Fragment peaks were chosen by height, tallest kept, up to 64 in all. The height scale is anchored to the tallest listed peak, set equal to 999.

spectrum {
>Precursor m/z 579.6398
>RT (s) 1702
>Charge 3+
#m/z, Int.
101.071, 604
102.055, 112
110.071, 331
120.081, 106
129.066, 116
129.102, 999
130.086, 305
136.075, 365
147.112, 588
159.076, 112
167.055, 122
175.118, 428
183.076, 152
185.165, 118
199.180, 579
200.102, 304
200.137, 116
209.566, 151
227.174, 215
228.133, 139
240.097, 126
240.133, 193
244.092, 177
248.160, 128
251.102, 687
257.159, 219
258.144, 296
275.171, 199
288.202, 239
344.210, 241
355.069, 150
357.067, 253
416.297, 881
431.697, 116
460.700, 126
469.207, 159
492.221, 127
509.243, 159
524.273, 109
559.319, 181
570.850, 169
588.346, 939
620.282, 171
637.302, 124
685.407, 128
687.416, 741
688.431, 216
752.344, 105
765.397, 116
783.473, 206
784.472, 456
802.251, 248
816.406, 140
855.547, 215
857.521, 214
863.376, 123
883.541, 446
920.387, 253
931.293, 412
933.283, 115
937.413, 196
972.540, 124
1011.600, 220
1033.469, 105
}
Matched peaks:
mz,ion
147.112,y1
416.297,y3
588.346,y5
687.416,y6
344.210,y6(2+)
857.521,y8
972.540,y9
509.243,b5
637.302,b6
937.413,b9
469.207,b9(2+)
129.102,y1-18
130.086,y1-17
200.137,y3-17(2+)
783.473,y7-17
492.221,b5-17
620.282,b6-17
863.376,b8-17
431.697,b8-18(2+)
920.387,b9-17
460.700,b9-17(2+)
1033.469,b10-17
101.071,a1
228.133,internal VQ
244.092,internal QD
110.071,imm(H)
Suggested sequence: QGHSVQQDGLVGN[Deamidated]LRK (confidence 0.99)
Theoretical neutral mass: 1735.8965 Da | Precursor error: +0.6 ppm | Backbone bonds with an ion: 9 of 15 | Observed mass: 1735.898 Da | Order taken from the database: Q1-V5, G12-N13, L14-R15

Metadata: The proteins underwent trypsin digestion. The spectra were recorded on Q Exactive HF.